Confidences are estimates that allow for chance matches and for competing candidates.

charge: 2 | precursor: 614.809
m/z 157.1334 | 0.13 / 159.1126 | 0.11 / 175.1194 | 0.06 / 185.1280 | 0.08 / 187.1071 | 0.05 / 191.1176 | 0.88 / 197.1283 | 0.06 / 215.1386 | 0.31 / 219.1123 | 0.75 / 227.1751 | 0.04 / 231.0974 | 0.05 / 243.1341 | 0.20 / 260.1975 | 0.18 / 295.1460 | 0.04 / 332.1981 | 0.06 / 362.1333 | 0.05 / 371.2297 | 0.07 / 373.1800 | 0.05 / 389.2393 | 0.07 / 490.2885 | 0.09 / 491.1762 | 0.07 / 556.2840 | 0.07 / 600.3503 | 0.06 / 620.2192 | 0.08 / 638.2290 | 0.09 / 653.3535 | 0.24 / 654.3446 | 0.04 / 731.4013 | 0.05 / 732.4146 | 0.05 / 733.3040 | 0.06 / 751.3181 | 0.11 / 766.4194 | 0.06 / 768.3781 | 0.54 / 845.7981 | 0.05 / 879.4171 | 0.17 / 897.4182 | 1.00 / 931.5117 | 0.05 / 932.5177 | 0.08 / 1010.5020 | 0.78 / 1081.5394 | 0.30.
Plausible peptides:
* FAIEDYTEIK [0.99]
Mods: none
Intensity explained: 81%
Bond coverage: 8 of 9
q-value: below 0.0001
From protein: Aldehyde dehydrogenase (aldH1, O66573)
Position in protein: 460-469
Observed mass: 1227.603 Da
Order not shown by the fragments: I9-K10
Ion assignments:
  897.4182 y7
  191.1176 a2
  1010.5020 y8
  219.1123 b2
  768.3781 y6
  215.1386 internal IE-CO
  1081.5394 y9
  653.3535 y5
  243.1341 internal IE
  260.1975 y2
  879.4171 y7-H2O
  157.1334 internal AI-CO
  490.2885 y4
  185.1280 internal AI
  389.2393 y3
  371.2297 y3-H2O
  332.1981 b3
  231.0974 internal TE

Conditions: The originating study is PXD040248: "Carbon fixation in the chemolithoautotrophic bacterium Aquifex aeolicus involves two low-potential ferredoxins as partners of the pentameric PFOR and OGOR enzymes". Sampled organism(s): Aquifex aeolicus. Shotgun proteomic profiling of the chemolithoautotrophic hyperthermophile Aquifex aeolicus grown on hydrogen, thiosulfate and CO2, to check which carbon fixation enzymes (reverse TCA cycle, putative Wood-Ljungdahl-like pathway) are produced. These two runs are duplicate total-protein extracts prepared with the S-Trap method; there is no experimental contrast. Sample conditions: strain: VF5; material: cells; medium: SME mineral medium with H2/CO2 and thiosulfate; time: late exponential phase; extract: soluble fraction. Digestion: trypsin. Spectra were recorded on Q Exactive using HCD fragmentation.